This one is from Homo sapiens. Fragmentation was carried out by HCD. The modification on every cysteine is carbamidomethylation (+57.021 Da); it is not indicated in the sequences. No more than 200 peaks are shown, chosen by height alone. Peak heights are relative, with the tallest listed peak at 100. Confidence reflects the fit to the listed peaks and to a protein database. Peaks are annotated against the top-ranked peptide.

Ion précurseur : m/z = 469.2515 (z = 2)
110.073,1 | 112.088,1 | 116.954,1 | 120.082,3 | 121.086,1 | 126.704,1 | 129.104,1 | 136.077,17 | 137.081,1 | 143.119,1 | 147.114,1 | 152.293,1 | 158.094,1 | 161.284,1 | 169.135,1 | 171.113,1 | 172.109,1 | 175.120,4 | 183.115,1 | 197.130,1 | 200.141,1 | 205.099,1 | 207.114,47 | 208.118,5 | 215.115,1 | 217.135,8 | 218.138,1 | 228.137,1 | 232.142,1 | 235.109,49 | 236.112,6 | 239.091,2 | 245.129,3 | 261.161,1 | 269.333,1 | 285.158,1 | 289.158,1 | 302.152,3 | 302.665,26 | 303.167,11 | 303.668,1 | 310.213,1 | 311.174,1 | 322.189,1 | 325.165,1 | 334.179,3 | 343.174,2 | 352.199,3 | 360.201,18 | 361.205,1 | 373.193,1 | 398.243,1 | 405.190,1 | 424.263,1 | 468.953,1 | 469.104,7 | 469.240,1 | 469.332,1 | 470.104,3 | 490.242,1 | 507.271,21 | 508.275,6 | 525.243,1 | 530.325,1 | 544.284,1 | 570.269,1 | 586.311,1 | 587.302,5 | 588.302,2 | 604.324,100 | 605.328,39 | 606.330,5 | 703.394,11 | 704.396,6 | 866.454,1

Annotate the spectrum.
112.09 is imm(R-17), 120.08 is imm(F), 121.09 is imm(F) 13C, 136.08 is imm(Y), 137.08 is imm(Y) 13C, 158.09 is y_1-17, 169.14 is internal-VP-28, 175.12 is y_1, 197.13 is internal-VP, 205.10 is internal-FG, 207.11 is a_2, 208.12 is a_2 13C, 215.12 is y_2-17, 217.14 is internal-PF-28, 218.14 is internal-PF-28 13C, 232.14 is y_2, 235.11 is b_2, 236.11 is b_2 13C, 245.13 is internal-PF, 302.15 is internal-PFG, 302.67 is y_6^2+, 303.17 is y_6^2+ 13C, 303.67 is y_6^2+ 13C2, 334.18 is b_3, 343.17 is y_4-17, 352.20 is y_7^2+, 360.20 is y_4, 361.21 is y_4 13C, 373.19 is internal-PFGA, 490.24 is y_5-17, 507.27 is y_5, 508.28 is y_5 13C, 587.30 is y_6-17, 588.30 is y_6-17 13C, 604.32 is y_6, 605.33 is y_6 13C, 606.33 is y_6 13C2, 703.39 is y_7, 704.40 is y_7 13C, 866.45 is y_8

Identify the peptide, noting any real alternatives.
{"AYVPFGAGR": "firm, 99%"}

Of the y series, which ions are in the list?
y1, y2, y4, y5, y6, y7 and y8.

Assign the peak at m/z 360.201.
The m/z 360.201 peak is y_4, meaning the last 4 residues (GAGR), charge 1+.

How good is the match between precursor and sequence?
The m/z calculates to 469.2482, so the error is +7.1 ppm.

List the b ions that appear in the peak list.
b2 and b3.